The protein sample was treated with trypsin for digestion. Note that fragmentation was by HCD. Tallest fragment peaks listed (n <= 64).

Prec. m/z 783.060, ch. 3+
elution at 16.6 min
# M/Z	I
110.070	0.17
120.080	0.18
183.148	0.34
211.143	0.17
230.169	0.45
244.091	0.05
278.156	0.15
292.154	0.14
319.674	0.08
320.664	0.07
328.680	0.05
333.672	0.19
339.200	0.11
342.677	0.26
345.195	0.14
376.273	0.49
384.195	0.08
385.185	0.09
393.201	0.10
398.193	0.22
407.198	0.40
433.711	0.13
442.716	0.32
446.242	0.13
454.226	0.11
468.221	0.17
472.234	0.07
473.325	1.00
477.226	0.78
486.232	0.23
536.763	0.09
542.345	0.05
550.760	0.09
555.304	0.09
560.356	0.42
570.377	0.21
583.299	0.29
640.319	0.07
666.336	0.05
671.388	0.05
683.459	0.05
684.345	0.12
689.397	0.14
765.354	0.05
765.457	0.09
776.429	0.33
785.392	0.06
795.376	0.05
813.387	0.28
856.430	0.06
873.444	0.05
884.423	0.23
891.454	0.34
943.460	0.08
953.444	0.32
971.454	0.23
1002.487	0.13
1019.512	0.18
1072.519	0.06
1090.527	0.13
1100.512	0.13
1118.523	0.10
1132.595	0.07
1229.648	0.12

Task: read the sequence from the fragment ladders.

Neutral mass 2346.158 Da (precursor m/z 783.060, 3+).

From a start of water plus a proton (19.018), the y ions read from the C-terminal end:
y1 376.273: +357.255 = K(+229.16)
y2 473.325: +97.052 = P
y3 560.356: +87.031 = S
y4 689.397: +129.041 = E
y5 776.429: +87.032 = S
y6 891.454: +115.025 = D
y7 1019.512: +128.058 = Q
y8 1132.595: +113.083 = L/I
y9 1229.648: +97.053 = P
From the last y ion to the whole peptide (MH+): 1117.52 = a gap, left open

The b ions, taken from the N-terminus, build up from a proton (1.007):
b1 345.195: +344.188 = D with the terminal +229.16
b2 446.242: +101.047 = T
b3 583.299: +137.057 = H
b4 684.345: +101.046 = T
b5 813.387: +129.042 = E
b6 884.423: +71.036 = A
b7 971.454: +87.031 = S
b8 1118.523: +147.069 = F

The matching sequence is (+229.16)-DTHTEASFPLQDSESPK(+229.16), which has a calculated mass of 2346.175 Da. Note that the steps do not separate L from I.

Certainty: secure, 99%
Labelled peaks: 110.070: imm(H), 120.080: imm(F), 183.148: int PL-CO, 211.143: int PL, 230.169: tag ion, 244.091: int QD, 292.154: b(3)^2, 333.672: b(4)-H2O^2, 339.200: int PLQ, 342.677: b(4)^2, 345.195: b(1), 376.273: y(1), 398.193: b(5)-H2O^2, 407.198: b(5)^2, 433.711: b(6)-H2O^2, 442.716: b(6)^2, 446.242: b(2), 454.226: int PLQD, 473.325: y(2), 477.226: b(7)-H2O^2, 486.232: b(7)^2, 542.345: y(3)-H2O, 550.760: b(8)-H2O^2, 555.304: a(3), 560.356: y(3), 583.299: b(3), 666.336: b(4)-H2O, 671.388: y(4)-H2O, 684.345: b(4), 689.397: y(4), 776.429: y(5), 785.392: a(5), 795.376: b(5)-H2O, 813.387: b(5), 856.430: a(6), 873.444: y(6)-H2O, 884.423: b(6), 891.454: y(6), 943.460: a(7), 953.444: b(7)-H2O, 971.454: b(7), 1002.487: y(7)-NH3, 1019.512: y(7), 1090.527: a(8), 1100.512: b(8)-H2O, 1118.523: b(8), 1132.595: y(8), 1229.648: y(9)